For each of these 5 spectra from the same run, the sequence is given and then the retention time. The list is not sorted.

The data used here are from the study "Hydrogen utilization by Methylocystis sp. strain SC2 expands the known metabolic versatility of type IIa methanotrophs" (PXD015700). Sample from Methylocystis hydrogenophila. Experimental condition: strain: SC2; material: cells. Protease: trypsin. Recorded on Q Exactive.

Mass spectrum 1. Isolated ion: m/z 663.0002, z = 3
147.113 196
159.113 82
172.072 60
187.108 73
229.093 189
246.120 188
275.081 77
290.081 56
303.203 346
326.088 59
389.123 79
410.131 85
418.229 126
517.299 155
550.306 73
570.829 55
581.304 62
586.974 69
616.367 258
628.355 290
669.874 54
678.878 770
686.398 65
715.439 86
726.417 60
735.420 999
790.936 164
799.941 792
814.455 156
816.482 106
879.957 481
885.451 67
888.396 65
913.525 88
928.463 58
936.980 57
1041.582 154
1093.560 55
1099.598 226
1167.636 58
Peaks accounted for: 147.113 y1, 172.072 internal GN, 229.093 b3, 275.081 internal NC(cam), 290.081 internal C(cam)E, 303.203 y3, 389.123 b4, 418.229 y4, 517.299 y5, 550.306 y11++, 586.974 y16+++, 616.367 y6, 669.874 y13-H2O++, 678.878 y13++, 715.439 y7, 726.417 y14-H2O++, 735.420 y14++, 790.936 y15-H2O++, 799.941 y15++, 816.482 y8, 879.957 y16++, 888.396 b8, 928.463 y17-NH3++, 936.980 y17++, 1099.598 y11
Top candidate: GGNC(cam)ELT(fo)KPGETVVVDGVK
Chance of being right: 0.90
Recorded at 50.3 min

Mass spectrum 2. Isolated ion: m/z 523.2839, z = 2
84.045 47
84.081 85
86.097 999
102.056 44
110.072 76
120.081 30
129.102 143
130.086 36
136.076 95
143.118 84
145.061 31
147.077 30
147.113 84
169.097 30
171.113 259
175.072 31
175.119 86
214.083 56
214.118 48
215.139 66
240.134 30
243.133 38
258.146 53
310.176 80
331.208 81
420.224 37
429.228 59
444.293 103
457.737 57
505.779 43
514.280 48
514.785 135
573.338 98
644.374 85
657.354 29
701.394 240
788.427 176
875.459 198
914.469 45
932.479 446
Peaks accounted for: 84.045 E-H2O immonium, 86.097 L/I immonium, 102.056 E immonium, 143.118 a2, 145.061 internal GS, 147.077 internal SS-CO, 171.113 b2, 175.072 internal SS, 175.119 y1, 215.139 internal EL-CO, 240.134 b3-H2O, 243.133 internal EL, 258.146 b3, 331.208 y3, 429.228 y9-H2O++, 444.293 y4, 457.737 y10-H2O++, 514.280 p-H2O++, 573.338 y5, 644.374 y6, 701.394 y7, 788.427 y8, 875.459 y9, 914.469 y10-H2O, 932.479 y10
Top candidate: IGSSGAELGVR
Chance of being right: 0.99
Recorded at 35.3 min

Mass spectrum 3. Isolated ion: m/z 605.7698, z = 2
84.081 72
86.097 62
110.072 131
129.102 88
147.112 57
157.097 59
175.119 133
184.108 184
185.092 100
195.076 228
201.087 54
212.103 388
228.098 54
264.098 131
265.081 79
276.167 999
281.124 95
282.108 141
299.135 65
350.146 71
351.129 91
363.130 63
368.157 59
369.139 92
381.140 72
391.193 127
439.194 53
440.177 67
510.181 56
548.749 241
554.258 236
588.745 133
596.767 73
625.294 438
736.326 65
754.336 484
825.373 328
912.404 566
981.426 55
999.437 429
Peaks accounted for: 157.097 internal PS-CO, 175.119 y1, 184.108 a2, 185.092 internal PS, 195.076 b2-NH3, 201.087 internal AE, 212.103 b2, 276.167 y2, 281.124 b3-H2O, 282.108 b3-NH3, 299.135 b3, 368.157 b4-H2O, 369.139 b4-NH3, 391.193 y3, 439.194 b5-H2O, 440.177 b5-NH3, 548.749 y10++, 554.258 y4, 596.767 p-H2O++, 625.294 y5, 736.326 y6-H2O, 754.336 y6, 825.373 y7, 912.404 y8, 981.426 y9-H2O, 999.437 y9
Top candidate: NPSSAEAYN(deam)TR
Chance of being right: 0.99
Recorded at 18.9 min

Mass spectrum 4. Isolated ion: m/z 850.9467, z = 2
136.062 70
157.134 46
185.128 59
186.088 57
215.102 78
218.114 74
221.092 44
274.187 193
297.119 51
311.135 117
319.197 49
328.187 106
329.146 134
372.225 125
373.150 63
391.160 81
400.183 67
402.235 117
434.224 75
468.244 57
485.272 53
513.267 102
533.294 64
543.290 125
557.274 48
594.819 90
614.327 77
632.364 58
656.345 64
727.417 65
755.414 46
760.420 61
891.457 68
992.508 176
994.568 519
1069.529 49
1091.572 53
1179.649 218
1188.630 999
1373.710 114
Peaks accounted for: 157.134 a2, 185.128 b2, 186.088 internal GQ, 215.102 internal AE(me), 311.135 internal E(me)GQ-H2O, 319.197 y3, 328.187 b3, 329.146 internal E(me)GQ, 400.183 internal AE(me)GQ, 434.224 y4, 485.272 a5, 513.267 b5, 533.294 y5, 557.274 internal PVTMQ, 594.819 y11++, 632.364 y6, 656.345 internal PVTMQV, 760.420 y7, 891.457 y8, 992.508 y9, 1069.529 b10, 1091.572 y10, 1188.630 y11, 1373.710 y13
Top candidate: LAE(me)GQPVTMQVVDTAK
Chance of being right: 0.90
Recorded at 65.8 min

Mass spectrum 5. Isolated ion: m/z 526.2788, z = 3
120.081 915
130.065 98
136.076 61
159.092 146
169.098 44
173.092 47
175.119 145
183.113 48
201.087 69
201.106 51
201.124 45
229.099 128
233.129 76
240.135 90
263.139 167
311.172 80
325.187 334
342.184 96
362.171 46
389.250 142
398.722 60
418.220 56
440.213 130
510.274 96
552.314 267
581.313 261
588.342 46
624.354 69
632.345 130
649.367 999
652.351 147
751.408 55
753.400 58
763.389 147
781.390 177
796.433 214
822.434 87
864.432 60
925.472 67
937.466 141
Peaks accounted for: 120.081 F immonium, 136.076 Y immonium, 169.098 internal PA, 173.092 internal AE-CO, 175.119 y1, 201.087 internal AE, 201.106 a2, 229.099 b2, 240.135 internal PAA, 311.172 internal PAAA, 325.187 y5++, 342.184 b3, 362.171 internal PYT, 389.250 y3, 398.722 y6++, 440.213 internal PAAAE, 510.274 b5, 552.314 y4, 581.313 b6, 624.354 a7, 632.345 y5-NH3, 649.367 y5, 652.351 b7, 753.400 a8, 763.389 b8-H2O, 781.390 b8, 796.433 y6, 925.472 y7
Top candidate: PMLPAAAEFPYTLR
Chance of being right: 0.99
Recorded at 94.0 min